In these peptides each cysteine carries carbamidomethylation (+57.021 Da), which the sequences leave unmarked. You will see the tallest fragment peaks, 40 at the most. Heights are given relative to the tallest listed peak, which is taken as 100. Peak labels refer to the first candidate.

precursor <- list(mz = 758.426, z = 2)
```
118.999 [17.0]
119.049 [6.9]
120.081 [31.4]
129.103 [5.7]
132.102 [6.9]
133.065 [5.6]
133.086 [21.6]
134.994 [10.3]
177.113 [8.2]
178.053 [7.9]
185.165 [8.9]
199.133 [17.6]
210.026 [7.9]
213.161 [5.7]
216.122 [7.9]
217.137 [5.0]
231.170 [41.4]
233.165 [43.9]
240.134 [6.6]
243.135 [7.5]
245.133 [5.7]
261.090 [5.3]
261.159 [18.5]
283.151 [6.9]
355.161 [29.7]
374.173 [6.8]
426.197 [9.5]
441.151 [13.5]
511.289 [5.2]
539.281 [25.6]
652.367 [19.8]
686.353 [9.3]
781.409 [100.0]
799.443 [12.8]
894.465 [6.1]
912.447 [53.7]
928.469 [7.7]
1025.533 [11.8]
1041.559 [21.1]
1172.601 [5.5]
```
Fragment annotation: y1 +L at 132.102, y2 +V at 231.170, b2 +FL at 261.159, b7 at 686.353, b8 +L at 799.443, b10 +LE at 1041.559, b11 +M at 1172.601, y2-H2O at 213.161, a2 at 233.165, internal MI-CO at 217.137, internal PAA at 240.134, internal LE at 243.135, internal MI at 245.133, internal EM at 261.090, internal PAAD at 355.161, internal LEM at 374.173, internal PAADA at 426.197, internal PAADAL at 539.281, immonium F at 120.081
First choice: FLPAADALLEMIVL (0.99)
Chemical formula: C72H118N14O19S
Theoretical neutral mass: 1514.8418 Da
Backbone bonds with an ion: 7 of 13
Protein: Elongation factor 2 (EFT1, P32324)
Species: Saccharomyces cerevisiae
Precursor neutral mass: 1514.837 Da

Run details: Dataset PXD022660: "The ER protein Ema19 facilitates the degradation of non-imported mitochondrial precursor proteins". Organisms in this study: Chlamydomonas reinhardtii and Saccharomyces cerevisiae. Conditions of this sample: material: cell lysate; medium: full medium with 2% glucose; extract: GFP-Trap co-immunoprecipitation, on-bead tryptic digest. Protein cleavage by trypsin. Instrument | Q Exactive HF. Charge deconvolution was applied to those fragments whose charge was readable.